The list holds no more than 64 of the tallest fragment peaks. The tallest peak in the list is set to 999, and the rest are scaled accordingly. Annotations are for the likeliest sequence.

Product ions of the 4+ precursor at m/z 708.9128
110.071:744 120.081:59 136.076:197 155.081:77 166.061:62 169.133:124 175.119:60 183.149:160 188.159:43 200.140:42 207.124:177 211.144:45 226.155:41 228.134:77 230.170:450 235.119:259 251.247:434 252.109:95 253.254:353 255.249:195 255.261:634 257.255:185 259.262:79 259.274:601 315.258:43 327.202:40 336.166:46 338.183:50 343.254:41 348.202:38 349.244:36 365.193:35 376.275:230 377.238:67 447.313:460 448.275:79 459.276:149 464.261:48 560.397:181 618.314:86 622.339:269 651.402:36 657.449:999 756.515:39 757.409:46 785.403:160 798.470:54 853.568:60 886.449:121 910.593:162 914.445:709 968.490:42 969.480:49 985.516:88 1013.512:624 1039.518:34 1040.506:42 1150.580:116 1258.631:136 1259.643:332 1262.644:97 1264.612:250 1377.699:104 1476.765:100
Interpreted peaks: y1 +K[TMT6plex] (376.275), y2 +A (447.313), y3 +I (560.397), y4 +P (657.449), y5 +V (756.515), y6 +P (853.568), y7 +G (910.593), b2 +[TMT6plex]-TQ (459.276), b3 +Y (622.339), b4 +Y (785.403), b5 +E (914.445), b6 +V (1013.512), b7 +H (1150.580), b8 +N (1264.612), b9 +I (1377.699), b10 +V (1476.765), a4 (757.409), a5 (886.449), a6 (985.516), internal GP (155.081), internal PI-CO (183.149), internal NI-CO (200.140), internal PH-CO (207.124), internal PI (211.144), internal NI (228.134), internal PH (235.119), internal HN (252.109), internal NIV (327.202), internal PHI (348.202), internal HNI (365.193), internal VHNI (464.261), immonium H (110.071), immonium Y (136.076), tag ion (230.170)
Interpretation: [TMT6plex]-TQYYEVHNIVVPHIGPVPIAK[TMT6plex] (99%)
Calculated mass: 2831.6104 Da; Precursor mass error: +4.1 ppm; Explained intensity: 64%; Bonds covered: 16 of 20; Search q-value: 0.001; Precursor neutral mass: 2831.622 Da; Stretches of unproven order: T1-Q2, V11-I14

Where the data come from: Sample species: Mytilus galloprovincialis. Mediterranean mussels were challenged with waterborne Vibrio splendidus for 24 hours and hemolymph proteomes were compared with unchallenged controls. Hemocytes and serum were analysed separately, each as a TMT 10-plex of 5 control and 5 infected pools, fractionated into 8 high-pH fractions. Sample conditions: run type: fraction series; material: hemocytes; tmt mix: 5 control and 5 Vibrio splendidus infected pools; fraction: high pH fraction 7. The proteins underwent trypsin digestion. Recorded on LTQ Orbitrap Elite.